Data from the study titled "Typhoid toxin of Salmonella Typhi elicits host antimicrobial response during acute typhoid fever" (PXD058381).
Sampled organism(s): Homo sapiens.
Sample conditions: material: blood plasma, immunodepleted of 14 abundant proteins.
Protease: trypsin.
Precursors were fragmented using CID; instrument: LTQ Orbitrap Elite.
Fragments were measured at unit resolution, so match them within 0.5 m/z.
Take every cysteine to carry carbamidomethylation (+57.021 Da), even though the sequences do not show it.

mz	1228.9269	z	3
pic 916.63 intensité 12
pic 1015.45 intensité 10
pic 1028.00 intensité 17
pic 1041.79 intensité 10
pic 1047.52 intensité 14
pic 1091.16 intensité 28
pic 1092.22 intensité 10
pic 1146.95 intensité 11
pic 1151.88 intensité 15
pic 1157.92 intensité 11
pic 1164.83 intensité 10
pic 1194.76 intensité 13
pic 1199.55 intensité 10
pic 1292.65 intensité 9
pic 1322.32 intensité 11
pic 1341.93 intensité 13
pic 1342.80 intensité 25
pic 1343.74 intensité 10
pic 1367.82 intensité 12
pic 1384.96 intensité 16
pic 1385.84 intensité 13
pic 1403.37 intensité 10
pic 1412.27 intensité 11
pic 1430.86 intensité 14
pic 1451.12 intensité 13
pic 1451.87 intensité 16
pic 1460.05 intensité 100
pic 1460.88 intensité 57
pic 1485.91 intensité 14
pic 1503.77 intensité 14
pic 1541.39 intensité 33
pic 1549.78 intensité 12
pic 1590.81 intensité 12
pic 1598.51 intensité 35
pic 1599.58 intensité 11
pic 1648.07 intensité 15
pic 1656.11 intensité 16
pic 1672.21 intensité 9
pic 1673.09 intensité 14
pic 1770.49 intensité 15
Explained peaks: 916.63: y10 or b16^2; 1041.79: y19^2; 1091.16: y20^2; 1157.92: y31^3; 1199.55: y22^2; 1342.80: y25^2; 1384.96: b23^2; 1460.05: y27^2; 1503.77: b13; 1541.39: y28^2; 1549.78: b27^2; 1598.51: y29^2; 1656.11: b29^2; 1672.21: y30^2
Interpretation: NVQFNYPHTSVTDVTQNNFHNYFGGSEIVVAGK selected as M+1 50% / NVQFNYPHTSVTDVTQNNFHN[+0.9840]YFGGSEIVVAGK 20% / NVQFNYPHTSVTDVTQNN[+0.9840]FHNYFGGSEIVVAGK 5% / NVQFNYPHTSVTDVTQN[+0.9840]NFHNYFGGSEIVVAGK 5%
Precursor neutral mass: 3683.759 Da (M+1 peak)